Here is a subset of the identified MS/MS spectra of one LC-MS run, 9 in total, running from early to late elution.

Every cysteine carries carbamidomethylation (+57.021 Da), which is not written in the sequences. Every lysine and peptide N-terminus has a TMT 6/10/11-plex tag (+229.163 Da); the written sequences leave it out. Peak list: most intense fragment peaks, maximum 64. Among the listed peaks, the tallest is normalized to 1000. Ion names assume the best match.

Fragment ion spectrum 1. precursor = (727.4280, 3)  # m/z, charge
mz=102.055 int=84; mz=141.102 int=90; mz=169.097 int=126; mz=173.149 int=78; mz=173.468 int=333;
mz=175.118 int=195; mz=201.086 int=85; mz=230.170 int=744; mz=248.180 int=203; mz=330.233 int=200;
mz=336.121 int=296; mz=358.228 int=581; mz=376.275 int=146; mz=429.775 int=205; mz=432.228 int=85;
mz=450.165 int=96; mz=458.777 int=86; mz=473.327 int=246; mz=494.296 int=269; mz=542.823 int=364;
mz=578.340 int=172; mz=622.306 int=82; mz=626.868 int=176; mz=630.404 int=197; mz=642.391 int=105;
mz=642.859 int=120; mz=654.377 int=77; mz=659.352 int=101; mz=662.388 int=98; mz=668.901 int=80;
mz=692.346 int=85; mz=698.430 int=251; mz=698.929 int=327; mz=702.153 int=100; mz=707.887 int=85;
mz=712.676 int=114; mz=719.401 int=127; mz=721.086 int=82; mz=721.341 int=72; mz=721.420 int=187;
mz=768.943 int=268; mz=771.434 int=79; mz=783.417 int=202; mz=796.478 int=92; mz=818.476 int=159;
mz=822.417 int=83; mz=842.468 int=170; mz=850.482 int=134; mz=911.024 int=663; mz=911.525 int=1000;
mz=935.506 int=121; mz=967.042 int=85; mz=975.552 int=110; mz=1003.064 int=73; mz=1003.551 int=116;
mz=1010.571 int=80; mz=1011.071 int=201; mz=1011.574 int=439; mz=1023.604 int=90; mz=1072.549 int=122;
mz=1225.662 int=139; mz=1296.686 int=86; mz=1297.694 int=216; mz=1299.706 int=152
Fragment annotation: 911.525 = y15++ isotope; 230.170 = whole tag; 911.024 = y15++; 358.228 = b1+; 698.929 = y11++ isotope; 768.943 = b10++; 698.430 = y11++; 783.417 = b5+; 330.233 = a1+; 175.118 = y1+; 721.420 = precursor-NH3+++ isotope; 842.468 = y8+; 818.476 = b11++; 642.391 = y6+; 102.055 = imm(E); 721.086 = precursor-NH3+++; 668.901 = b8++; 771.434 = y7+; 654.377 = b4+
Sequences that fit:
- QPAQEPVKAEVPSALR as its M+2 isotope: very strong, 99%
Species: Chaetomium thermophilum
Measured neutral mass: 2179.262 Da (M+2 peak)

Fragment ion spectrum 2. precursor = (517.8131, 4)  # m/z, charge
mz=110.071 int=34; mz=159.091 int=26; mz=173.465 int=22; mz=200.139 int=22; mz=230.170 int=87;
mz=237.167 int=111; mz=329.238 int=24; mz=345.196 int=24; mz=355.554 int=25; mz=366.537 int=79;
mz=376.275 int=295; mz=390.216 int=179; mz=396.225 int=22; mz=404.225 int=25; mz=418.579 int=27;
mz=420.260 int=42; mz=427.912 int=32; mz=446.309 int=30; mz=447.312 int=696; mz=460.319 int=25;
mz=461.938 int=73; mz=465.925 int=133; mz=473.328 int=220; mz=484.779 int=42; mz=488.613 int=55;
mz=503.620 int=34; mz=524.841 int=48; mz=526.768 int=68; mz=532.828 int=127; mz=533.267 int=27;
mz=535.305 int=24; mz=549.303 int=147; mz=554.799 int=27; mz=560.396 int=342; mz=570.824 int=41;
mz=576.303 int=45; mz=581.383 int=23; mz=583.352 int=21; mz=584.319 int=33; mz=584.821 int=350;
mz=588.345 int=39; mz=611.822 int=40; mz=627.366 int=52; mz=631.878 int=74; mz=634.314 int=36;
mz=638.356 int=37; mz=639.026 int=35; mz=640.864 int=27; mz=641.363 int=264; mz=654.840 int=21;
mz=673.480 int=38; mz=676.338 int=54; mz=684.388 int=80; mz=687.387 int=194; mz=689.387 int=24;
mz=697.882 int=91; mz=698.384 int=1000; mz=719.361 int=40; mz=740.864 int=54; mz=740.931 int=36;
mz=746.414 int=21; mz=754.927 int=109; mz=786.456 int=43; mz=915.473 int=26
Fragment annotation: 698.384 = b8++; 447.312 = y2+; 584.821 = b6++; 560.396 = y3+; 376.275 = y1+; 641.363 = b7++; 390.216 = b6+++; 549.303 = b5++; 465.925 = b8+++; 754.927 = b9++; 230.170 = whole tag; 366.537 = b5+++; 576.303 = b6-NH3++; 420.260 = b3++; 484.779 = b4++; 673.480 = y4+; 503.620 = b9+++; 110.071 = imm(H); 427.912 = b7+++; 345.196 = b1+; 746.414 = b9-NH3++
Sequences that fit:
- DKHEQ(+0.98)ALNILAK: very strong, 98%
Precursor mass error: -3.1 ppm
Species: Chaetomium thermophilum
Measured neutral mass: 2067.223 Da

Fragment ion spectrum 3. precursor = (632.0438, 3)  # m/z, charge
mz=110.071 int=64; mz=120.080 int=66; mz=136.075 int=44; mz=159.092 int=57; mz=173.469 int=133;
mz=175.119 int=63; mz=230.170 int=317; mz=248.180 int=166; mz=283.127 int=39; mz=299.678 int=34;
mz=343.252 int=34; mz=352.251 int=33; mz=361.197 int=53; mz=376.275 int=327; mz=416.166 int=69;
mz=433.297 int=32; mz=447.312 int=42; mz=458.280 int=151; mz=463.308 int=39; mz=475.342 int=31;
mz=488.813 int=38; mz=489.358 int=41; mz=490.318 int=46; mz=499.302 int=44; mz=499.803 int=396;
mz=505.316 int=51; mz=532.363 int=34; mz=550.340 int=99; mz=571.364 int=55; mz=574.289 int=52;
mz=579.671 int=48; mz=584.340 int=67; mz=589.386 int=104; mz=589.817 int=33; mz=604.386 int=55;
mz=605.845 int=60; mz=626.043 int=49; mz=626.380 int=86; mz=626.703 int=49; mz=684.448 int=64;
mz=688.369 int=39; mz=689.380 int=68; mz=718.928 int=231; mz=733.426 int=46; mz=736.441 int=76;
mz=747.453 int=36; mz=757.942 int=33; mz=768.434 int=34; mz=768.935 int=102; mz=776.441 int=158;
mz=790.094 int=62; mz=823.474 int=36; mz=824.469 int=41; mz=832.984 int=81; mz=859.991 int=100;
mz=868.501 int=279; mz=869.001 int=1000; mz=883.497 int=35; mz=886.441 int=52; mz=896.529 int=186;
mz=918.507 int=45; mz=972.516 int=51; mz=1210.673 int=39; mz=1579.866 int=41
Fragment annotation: 499.803 = y4++; 376.275 = y1+; 230.170 = whole tag; 718.928 = y8++; 896.529 = b6+; 776.441 = y9++; 458.280 = b2+; 626.380 = precursor-H2O+++ isotope; 684.448 = b4+; 605.845 = y6++; 571.364 = b3+; 626.043 = precursor-H2O+++; 490.318 = y2+; 1210.673 = y6+; 343.252 = b1+
Sequences that fit:
- IDIIPDKENK with a sodium ion in place of a proton (+21.982 Da); the site is not settled: strong, 90%
Species: Chaetomium thermophilum
Measured neutral mass: 1893.110 Da

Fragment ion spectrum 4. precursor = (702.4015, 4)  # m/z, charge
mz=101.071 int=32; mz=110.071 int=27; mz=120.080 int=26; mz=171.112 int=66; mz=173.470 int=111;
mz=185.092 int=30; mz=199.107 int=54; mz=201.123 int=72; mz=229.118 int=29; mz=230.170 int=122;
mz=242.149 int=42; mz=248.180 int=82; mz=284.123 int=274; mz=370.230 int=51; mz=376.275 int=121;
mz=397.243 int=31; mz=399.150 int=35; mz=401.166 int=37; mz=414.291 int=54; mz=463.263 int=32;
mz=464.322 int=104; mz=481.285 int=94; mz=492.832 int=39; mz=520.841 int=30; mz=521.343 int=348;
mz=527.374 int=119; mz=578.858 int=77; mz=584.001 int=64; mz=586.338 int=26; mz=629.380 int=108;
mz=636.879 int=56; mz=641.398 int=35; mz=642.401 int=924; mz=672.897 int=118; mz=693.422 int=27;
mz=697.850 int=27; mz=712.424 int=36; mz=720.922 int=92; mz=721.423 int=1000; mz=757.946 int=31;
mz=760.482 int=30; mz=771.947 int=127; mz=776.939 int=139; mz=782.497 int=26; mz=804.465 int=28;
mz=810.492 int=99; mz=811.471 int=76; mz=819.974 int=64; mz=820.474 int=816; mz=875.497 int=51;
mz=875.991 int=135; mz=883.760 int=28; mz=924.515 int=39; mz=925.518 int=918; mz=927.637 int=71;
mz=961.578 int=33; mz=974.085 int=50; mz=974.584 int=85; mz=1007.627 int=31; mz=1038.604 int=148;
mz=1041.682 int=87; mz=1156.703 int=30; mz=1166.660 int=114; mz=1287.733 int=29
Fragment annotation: 721.423 = y10++; 642.401 = b4+; 925.518 = b7+; 820.474 = y12++; 521.343 = y6++; 284.123 = internal DPA; 1038.604 = b8+; 875.991 = y13-NH3++; 771.947 = y11++; 230.170 = whole tag; 376.275 = y1+; 527.374 = b3+; 672.897 = y9++; 1166.660 = b9+; 629.380 = y8++; 464.322 = y4++; 810.492 = b6+; 481.285 = y10+++; 1041.682 = y6+; 578.858 = y7++; 811.471 = y12-H2O++; 201.123 = internal LD-CO; 927.637 = y4+; 171.112 = internal PT-CO; 199.107 = internal PT; 414.291 = b2+; 875.497 = y13-H2O++; 242.149 = internal IQ; 492.832 = y5++; 401.166 = internal PSTD; 712.424 = y10-H2O++; 399.150 = internal DPAD; 101.071 = imm(Q); 185.092 = internal PS; 1156.703 = y7+; 229.118 = internal LD; 782.497 = a6+
Sequences that fit:
- ALLDPADIQPTPSTDGGPPKK as its M+1 isotope: very strong, 99%
Species: Chaetomium thermophilum
Measured neutral mass: 2805.577 Da (M+1 peak)

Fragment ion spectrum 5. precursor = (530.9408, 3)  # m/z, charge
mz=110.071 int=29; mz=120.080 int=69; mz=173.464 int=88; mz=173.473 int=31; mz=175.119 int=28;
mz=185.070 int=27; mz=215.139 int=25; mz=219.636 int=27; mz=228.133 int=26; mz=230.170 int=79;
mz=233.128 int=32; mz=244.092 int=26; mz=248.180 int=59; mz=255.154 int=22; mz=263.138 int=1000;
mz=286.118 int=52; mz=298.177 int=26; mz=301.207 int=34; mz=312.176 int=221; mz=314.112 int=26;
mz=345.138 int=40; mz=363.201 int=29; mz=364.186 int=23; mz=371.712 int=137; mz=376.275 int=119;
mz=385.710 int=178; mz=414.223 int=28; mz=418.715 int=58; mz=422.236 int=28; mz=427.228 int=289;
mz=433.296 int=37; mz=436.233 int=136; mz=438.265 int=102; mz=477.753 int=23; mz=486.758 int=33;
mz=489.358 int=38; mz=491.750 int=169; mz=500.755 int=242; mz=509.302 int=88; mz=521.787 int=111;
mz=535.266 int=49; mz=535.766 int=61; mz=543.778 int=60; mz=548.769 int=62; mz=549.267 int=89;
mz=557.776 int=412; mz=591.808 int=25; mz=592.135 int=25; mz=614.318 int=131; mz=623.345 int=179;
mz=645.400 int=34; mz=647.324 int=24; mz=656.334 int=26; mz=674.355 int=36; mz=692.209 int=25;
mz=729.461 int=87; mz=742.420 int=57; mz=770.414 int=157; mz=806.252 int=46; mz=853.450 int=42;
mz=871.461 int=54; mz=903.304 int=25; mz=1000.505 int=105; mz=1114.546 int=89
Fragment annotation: 263.138 = y2+; 557.776 = b8++; 427.228 = b6-H2O++; 500.755 = b7++; 312.176 = b4++; 623.345 = b4+; 385.710 = b5++; 491.750 = b7-H2O++; 770.414 = b5+; 436.233 = b6++; 614.318 = b9++; 1000.505 = b7+; 438.265 = b2+; 1114.546 = b8+; 549.267 = b8-NH3++; 509.302 = b3+; 230.170 = whole tag; 120.080 = imm(F); 548.769 = b8-H2O++; 742.420 = a5+; 871.461 = b6+; 853.450 = b6-H2O+; 345.138 = internal TEN; 301.207 = b1+; 110.071 = imm(H); 219.636 = b2++; 656.334 = b10-NH3++; 244.092 = internal EN; 228.133 = internal NL; 215.139 = internal LT; 364.186 = y3+; 255.154 = b3++
Sequences that fit:
- AHANFTENLTPF: very strong, 99%
Precursor mass error: -2.2 ppm
Species: Chaetomium thermophilum
Measured neutral mass: 1589.801 Da

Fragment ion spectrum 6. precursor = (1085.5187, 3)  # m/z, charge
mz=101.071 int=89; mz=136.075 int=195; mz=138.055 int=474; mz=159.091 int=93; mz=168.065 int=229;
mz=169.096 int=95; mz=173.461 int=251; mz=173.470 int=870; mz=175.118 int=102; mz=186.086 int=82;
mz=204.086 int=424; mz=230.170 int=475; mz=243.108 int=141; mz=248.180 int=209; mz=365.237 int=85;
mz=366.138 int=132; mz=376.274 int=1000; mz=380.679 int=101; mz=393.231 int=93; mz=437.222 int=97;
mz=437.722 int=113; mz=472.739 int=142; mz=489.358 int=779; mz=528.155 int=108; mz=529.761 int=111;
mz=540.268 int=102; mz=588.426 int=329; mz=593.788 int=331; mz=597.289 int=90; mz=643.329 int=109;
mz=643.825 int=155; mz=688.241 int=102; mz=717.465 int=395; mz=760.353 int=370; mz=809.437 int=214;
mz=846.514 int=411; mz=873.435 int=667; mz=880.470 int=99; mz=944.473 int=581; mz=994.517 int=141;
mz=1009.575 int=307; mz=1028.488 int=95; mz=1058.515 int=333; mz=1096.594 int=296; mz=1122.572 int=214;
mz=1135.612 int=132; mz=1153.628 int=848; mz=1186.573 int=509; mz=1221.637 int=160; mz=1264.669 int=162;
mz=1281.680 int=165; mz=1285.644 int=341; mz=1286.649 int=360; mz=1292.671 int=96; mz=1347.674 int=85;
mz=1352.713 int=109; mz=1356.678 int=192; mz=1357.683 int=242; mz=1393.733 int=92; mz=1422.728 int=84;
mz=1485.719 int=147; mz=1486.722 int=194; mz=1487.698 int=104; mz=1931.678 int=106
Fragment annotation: 376.274 = y1+; 1153.628 = y8+; 489.358 = y2+; 873.435 = b5+; 944.473 = b6+; 1186.573 = b8+; 230.170 = whole tag; 846.514 = y5+; 717.465 = y4+; 760.353 = b4+; 1286.649 = b9+ isotope; 1285.644 = b9+; 1058.515 = b7+; 588.426 = y3+; 1009.575 = y6+; 1357.683 = b10+ isotope; 809.437 = b5-CH4SO+; 1122.572 = b8-CH4SO+; 136.075 = imm(Y); 1486.722 = b11+ isotope; 1356.678 = b10+; 1281.680 = y9+; 1264.669 = y9-NH3+; 1221.637 = b9-CH4SO+; 1485.719 = b11+; 994.517 = b7-CH4SO+; 243.108 = internal NQ; 1135.612 = y8-H2O+; 1352.713 = y10+; 540.268 = b2+; 880.470 = b6-CH4SO+; 393.231 = b1+; 597.289 = b3+; 101.071 = imm(Q); 365.237 = a1+; 186.086 = internal AN
Sequences that fit:
- YM(+15.99)GYIANQVAEGEDDAQGSYEEVLK as its M+1 isotope: very strong, 98%
Species: Chaetomium thermophilum
Measured neutral mass: 3253.534 Da (M+1 peak)

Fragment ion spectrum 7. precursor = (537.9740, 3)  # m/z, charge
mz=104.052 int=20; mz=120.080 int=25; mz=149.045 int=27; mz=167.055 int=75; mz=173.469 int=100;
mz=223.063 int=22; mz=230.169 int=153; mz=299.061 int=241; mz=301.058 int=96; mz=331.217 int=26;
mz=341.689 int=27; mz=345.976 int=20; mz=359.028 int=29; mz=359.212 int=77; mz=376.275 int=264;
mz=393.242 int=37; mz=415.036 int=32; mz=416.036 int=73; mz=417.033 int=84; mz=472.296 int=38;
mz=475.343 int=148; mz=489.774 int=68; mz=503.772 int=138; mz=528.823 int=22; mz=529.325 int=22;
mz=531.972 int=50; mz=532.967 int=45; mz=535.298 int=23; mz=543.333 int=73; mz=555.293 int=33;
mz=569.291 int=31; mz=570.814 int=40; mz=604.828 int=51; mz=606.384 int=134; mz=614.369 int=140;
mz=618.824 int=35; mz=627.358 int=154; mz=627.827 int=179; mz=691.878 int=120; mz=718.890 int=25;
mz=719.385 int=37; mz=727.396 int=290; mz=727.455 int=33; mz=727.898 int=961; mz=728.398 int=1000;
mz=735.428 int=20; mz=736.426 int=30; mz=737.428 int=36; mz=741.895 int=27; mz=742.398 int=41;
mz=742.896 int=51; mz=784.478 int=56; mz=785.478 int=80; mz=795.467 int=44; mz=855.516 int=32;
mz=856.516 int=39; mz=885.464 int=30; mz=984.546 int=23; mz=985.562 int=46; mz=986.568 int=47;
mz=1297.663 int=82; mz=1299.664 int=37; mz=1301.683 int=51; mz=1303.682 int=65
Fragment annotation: 376.275 = y1+; 627.358 = y10++; 230.169 = whole tag; 475.343 = y2+; 614.369 = b4+; 606.384 = y3+; 359.212 = b1+; 543.333 = b3+; 784.478 = b6+; 531.972 = precursor-H2O+++; 570.814 = y9++; 472.296 = b2+; 727.455 = b5+; 855.516 = b7+; 885.464 = y6+; 331.217 = a1+; 535.298 = y8++; 104.052 = imm(M)
Sequences that fit:
- ELAALGAEMVK and a sodium ion in place of a proton (+21.982 Da), position not fixed by the fragments: strong, 90%
Species: Chaetomium thermophilum
Measured neutral mass: 1610.900 Da

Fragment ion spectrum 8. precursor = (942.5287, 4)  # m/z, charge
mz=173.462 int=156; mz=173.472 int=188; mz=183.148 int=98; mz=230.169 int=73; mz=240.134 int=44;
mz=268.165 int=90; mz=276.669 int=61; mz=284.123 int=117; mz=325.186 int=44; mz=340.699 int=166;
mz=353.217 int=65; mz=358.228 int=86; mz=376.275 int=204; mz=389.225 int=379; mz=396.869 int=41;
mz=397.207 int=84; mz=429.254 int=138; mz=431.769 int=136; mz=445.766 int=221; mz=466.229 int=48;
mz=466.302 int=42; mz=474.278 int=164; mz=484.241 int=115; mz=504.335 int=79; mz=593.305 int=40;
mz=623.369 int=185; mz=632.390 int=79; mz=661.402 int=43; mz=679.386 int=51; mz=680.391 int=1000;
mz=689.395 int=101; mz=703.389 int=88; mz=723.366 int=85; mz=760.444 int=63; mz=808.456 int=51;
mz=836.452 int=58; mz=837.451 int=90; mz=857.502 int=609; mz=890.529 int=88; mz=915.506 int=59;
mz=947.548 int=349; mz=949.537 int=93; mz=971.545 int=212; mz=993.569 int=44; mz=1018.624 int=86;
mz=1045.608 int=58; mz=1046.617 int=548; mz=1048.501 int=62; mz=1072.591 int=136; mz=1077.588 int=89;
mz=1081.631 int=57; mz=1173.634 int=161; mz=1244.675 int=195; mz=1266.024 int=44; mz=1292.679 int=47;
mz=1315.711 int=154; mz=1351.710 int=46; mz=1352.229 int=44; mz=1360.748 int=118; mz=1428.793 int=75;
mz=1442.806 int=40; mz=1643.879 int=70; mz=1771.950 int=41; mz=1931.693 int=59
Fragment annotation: 680.391 = b6+; 857.502 = y5+; 1046.617 = b10+; 947.548 = b9+; 971.545 = y6+; 376.275 = y1+; 1244.675 = y9+; 623.369 = b5+; 1173.634 = y8+; 1315.711 = y10+; 429.254 = y5++; 1072.591 = y7+; 1360.748 = y24++; 284.123 = internal PGE; 484.241 = internal PGELS; 268.165 = internal GPL; 890.529 = b8+; 358.228 = b2+; 1018.624 = a10+; 397.207 = internal PGEL; 504.335 = y2+; 632.390 = y3+; 1428.793 = y11+; 230.169 = whole tag; 1643.879 = y13+; 353.217 = internal PAAL; 760.444 = y4+; 325.186 = internal GPLG; 240.134 = internal PAA; 1352.229 = y24-NH3++; 466.302 = internal PAALL; 1771.950 = y14+; 1442.806 = b14+
Sequences that fit:
- GAPPAGPLGVPGELSPAALLQSQLAATTNPQQQK as its M+1 isotope: very strong, 99%
Species: Chaetomium thermophilum
Measured neutral mass: 3766.086 Da (M+1 peak)

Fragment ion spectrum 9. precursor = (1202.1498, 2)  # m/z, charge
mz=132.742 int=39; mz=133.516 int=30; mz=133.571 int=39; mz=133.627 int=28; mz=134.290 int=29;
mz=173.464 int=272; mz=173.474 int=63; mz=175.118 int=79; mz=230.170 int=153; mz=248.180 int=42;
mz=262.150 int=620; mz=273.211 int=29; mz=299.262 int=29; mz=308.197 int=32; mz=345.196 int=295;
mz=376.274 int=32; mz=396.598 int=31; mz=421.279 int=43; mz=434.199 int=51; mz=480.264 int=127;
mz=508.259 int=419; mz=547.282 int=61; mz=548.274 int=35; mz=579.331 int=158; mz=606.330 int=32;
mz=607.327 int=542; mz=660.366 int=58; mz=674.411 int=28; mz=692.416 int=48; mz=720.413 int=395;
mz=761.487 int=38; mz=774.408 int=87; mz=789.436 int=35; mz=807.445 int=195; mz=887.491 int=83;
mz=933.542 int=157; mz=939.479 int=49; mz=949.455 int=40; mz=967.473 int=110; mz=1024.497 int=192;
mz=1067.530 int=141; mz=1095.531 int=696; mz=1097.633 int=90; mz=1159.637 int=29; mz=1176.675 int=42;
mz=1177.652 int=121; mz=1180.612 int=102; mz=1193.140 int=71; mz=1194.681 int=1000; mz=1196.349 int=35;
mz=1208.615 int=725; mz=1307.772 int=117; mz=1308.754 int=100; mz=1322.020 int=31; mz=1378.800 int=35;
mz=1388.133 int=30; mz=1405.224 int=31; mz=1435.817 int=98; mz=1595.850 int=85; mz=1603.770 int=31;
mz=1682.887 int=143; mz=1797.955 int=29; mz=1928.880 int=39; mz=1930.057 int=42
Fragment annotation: 1194.681 = y11+; 1208.615 = b9+; 1095.531 = b8+; 262.150 = y2+; 607.327 = b3+; 508.259 = b2+; 720.413 = b4+; 345.196 = b1+; 807.445 = b5+; 1024.497 = b7+; 579.331 = a3+; 230.170 = whole tag; 1682.887 = y16+; 1067.530 = a8+; 480.264 = a2+; 1177.652 = y11-NH3+; 1307.772 = y12+; 967.473 = b6+; 1435.817 = y14+; 1097.633 = y10+; 774.408 = y7+; 1595.850 = y15+; 887.491 = y8+; 175.118 = y1+; 1193.140 = precursor-NH3++; 547.282 = y5+; 660.366 = y6+; 434.199 = y4+; 939.479 = a6+; 692.416 = a4+; 421.279 = internal LPPL; 1176.675 = y11-H2O+; 949.455 = b6-H2O+; 1378.800 = y13+; 789.436 = b5-H2O+; 308.197 = internal LPP
Sequences that fit:
- DYVLSCGALPPLLNLLGDSR as its M+1 isotope: very strong, 99%
Species: Chaetomium thermophilum
Measured neutral mass: 2402.285 Da (M+1 peak)

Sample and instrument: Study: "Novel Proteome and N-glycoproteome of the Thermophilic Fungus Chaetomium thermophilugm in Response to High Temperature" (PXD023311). Sample species: Thermochaetoides thermophila. Conditions of this sample: strain: CGMCC 3.17990; material: mycelium; medium: CCM medium; time: 3 days growth; temperature: 30, 50 and 55 °C mixed in one TMT set; fraction: 3. The protease here was trypsin. MS/MS on Q Exactive Plus, fragmentation by HCD.